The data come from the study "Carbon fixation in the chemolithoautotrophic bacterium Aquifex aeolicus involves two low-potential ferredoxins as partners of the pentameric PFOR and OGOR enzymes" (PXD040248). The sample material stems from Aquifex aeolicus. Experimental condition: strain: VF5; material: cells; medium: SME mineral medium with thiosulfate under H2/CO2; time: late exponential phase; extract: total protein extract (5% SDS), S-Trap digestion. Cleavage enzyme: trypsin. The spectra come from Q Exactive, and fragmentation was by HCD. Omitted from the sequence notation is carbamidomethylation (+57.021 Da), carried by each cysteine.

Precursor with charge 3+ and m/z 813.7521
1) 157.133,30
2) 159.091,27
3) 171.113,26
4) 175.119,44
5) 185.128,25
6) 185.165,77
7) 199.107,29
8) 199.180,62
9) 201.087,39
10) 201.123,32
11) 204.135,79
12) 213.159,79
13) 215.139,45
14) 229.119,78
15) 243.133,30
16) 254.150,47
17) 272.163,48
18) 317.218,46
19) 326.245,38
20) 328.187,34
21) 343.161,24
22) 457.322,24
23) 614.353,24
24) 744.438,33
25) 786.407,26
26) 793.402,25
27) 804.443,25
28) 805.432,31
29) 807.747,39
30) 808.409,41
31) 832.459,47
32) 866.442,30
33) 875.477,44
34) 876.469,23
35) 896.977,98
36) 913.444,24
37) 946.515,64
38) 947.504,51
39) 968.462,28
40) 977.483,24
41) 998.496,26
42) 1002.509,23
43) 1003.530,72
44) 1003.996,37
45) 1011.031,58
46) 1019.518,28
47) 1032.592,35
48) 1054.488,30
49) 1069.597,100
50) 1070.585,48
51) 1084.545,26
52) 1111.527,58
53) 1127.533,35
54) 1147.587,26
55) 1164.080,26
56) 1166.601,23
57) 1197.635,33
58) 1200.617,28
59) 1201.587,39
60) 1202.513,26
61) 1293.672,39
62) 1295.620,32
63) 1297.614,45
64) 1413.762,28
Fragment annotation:
204.14	y2 +GK
317.22	y3 +I
1069.60	y11
1293.67	y13 +SH
832.46	y17++
896.98	y18++ +E
946.52	y19++ +V
1011.03	y20++ +E
1084.55	y21++ +M(ox)
171.11	b2 +IG
272.16	b3 +T
1002.51	y20-NH3++
254.15	b3-H2O
807.75	p-H2O+++
343.16	int AEAA
Possible sequences: {"IGTM(ox)EVESALVSHPDVAEAAVIGK": "90%"}
Mods: oxidation on M4
Chemical formula: C105H175N27O37S
Monoisotopic mass: 2438.2363 Da
Error: -0.7 ppm
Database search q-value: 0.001
Protein's organism: Aquifex aeolicus
Precursor neutral mass: 2438.234 Da
Order not shown by the fragments: I1-G2, S8-V11, S12-H13, P14-V21, G23-K24